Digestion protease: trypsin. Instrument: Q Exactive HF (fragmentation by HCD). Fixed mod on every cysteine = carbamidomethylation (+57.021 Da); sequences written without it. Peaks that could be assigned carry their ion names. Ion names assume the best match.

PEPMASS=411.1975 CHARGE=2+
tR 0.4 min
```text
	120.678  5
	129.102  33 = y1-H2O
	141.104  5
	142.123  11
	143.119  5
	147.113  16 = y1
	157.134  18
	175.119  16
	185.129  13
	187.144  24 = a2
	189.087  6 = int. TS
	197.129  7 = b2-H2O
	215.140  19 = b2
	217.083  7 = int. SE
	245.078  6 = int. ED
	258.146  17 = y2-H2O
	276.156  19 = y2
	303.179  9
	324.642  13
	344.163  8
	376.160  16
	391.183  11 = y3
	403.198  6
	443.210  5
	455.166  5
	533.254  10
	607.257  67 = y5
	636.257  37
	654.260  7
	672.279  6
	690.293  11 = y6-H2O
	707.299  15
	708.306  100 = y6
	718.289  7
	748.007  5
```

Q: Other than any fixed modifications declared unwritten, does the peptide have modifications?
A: Modifications to report: none.

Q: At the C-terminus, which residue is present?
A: Lysine, i.e. K.

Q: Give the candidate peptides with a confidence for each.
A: ITSEDEK
ID confidence: confident, 98%